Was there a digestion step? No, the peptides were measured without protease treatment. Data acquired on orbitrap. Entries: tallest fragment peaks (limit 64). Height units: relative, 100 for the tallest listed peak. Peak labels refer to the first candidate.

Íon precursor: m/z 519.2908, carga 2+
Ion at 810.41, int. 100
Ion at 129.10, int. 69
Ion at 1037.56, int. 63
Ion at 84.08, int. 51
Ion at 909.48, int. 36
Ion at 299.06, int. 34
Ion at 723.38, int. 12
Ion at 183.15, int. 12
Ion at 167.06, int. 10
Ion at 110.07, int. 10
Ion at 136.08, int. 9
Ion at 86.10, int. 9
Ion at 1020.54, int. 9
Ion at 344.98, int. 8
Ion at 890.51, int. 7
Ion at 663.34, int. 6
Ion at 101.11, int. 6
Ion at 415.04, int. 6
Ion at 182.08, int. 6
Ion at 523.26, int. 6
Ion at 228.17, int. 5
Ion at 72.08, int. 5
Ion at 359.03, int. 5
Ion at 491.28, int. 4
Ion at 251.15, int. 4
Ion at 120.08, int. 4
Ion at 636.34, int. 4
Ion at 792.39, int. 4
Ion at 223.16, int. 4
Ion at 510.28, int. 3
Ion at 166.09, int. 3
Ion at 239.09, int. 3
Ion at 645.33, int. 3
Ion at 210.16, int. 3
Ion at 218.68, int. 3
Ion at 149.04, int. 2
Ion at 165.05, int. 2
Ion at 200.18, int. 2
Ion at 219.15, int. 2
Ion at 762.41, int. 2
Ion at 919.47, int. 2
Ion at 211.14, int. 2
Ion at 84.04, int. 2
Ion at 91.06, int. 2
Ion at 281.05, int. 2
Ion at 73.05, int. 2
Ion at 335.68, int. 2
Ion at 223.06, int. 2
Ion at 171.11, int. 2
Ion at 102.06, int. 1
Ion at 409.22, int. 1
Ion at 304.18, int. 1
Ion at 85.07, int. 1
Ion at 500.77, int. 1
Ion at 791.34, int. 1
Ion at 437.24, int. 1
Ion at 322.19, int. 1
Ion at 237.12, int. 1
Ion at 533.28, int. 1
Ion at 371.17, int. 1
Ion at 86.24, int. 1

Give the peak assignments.
166.09: y1; 322.19: y2; 409.22: y3; 523.26: y4; 636.34: y5; 723.38: y6; 810.41: y7; 909.48: y8; 228.17: b2; 304.18: y2-H2O; 210.16: b2-H2O; 211.14: b2-NH3; 101.11: a1; 200.18: a2; 510.28: precursor-H2O++; 72.08: immonium V; 84.08: immonium K-NH3; 86.10: immonium L/I; 120.08: immonium F

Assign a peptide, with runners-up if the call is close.
KVSSINSRF (confidence 99%)

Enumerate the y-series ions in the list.
y1, y2, y3, y4, y5, y6, y7 and y8.

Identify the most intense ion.
At m/z 810.41: y7, corresponding to the last 7 residues (SSINSRF), charge 1+.

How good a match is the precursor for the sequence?
The computed m/z is 519.2905; the error is therefore +0.5 ppm.

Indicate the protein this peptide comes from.
Exosome complex component CSL4 (EXOSC1, Q9Y3B2), residues 74 to 82.